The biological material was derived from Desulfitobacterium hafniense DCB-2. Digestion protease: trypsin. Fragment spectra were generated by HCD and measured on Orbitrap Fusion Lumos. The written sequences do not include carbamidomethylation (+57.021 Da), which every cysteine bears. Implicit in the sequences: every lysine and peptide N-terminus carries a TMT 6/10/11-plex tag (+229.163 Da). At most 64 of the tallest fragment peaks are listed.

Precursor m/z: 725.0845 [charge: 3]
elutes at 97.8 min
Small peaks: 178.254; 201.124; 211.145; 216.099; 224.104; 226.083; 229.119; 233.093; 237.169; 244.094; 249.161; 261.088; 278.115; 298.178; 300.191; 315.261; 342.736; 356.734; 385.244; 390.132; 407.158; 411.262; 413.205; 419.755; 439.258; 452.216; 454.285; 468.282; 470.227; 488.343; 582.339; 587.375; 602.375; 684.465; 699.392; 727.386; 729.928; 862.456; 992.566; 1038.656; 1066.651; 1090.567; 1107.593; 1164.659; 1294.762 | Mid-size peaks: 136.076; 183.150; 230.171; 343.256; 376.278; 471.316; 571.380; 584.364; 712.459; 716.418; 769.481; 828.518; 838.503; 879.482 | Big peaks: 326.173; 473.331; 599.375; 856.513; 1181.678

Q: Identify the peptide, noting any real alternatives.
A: IQQIGSPIDIYNEPK
How sure: very strong

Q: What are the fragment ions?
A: 473.331 is y2 | 856.513 is b6 | 326.173 is int(PID) | 599.375 is b3 | 1181.678 is b9 | 712.459 is b4 | 230.171 is intact tag | 769.481 is b5 | 376.278 is y1 | 716.418 is y4 | 471.316 is b2 | 838.503 is b6-H2O | 136.076 is imm Y | 828.518 is a6 | 183.150 is int(PI-CO) | 879.482 is y5 | 343.256 is b1 | 584.364 is y3-H2O | 571.380 is a3 | 602.375 is y3 | 684.465 is a4 | 278.115 is int(YN) | 862.456 is y5-NH3 | 699.392 is y4-NH3 | 211.145 is int(PI) | 201.124 is int(ID-CO) | 315.261 is a1 | 413.205 is int(SPID) | 244.094 is int(NE) | 1066.651 is b8 | 237.169 is y2^2 | 407.158 is int(YNE) | 1294.762 is b10 | 226.083 is int(NE-H2O) | 454.285 is b2-NH3 | 1090.567 is y7-NH3 | 1107.593 is y7 | 1038.656 is a8 | 229.119 is int(ID) | 992.566 is y6 | 439.258 is int(PIDI) | 298.178 is int(SPI) | 1164.659 is b9-NH3 | 216.099 is int(NE-CO)